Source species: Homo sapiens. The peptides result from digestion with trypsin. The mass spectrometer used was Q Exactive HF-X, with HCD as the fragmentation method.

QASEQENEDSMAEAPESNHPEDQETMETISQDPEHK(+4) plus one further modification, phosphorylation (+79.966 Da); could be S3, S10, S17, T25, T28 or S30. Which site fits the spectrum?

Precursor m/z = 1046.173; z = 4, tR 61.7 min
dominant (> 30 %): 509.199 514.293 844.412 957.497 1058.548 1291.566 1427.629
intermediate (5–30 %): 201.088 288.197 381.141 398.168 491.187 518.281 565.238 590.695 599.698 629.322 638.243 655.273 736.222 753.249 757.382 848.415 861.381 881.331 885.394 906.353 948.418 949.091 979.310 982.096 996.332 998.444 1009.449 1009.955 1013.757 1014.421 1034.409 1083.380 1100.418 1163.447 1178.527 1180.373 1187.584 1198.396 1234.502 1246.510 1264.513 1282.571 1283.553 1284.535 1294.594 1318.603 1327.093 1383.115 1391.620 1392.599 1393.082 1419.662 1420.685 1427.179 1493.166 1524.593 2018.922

When tested against b6 at 753.249 and b8 at 996.332, the placement at S3 holds and the placement at S10 does not. Take b10 at 1198.396, y22++ at 1291.566 and y23++ at 1327.093: this evidence fits S3 and not S17. ion(s): b10 at 1198.396, y22++ at 1291.566 and y23++ at 1327.093 | fits: S3 | does not fit: T25. S3 bears the modification, and the peptide is QAS(ph)EQENEDSMAEAPESNHPEDQETMETISQDPEHK(+4).

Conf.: 0.99
Identified fragments:
internal-AE 201.088
y2 288.197
b4-H3PO4 398.168
y4 514.293
internal-PESNH 565.238
y5 629.322
b6-H3PO4 655.273
b6-NH3 736.222
b6 753.249
y6 757.382
y7 844.412
y22+++ 861.381
y8 957.497
b8-NH3 979.310
b8 996.332
y17++ 1009.449
y17++ iso1 1009.955
y9 1058.548
b10-H3PO4 1100.418
y20++ 1178.527
b10-H2O 1180.373
y10 1187.584
b10 1198.396
y22-H2O++ 1282.571
y22++ 1291.566
y11 1318.603
y23++ 1327.093
y24-NH3++ 1383.115
y24++ 1391.620
y12 1419.662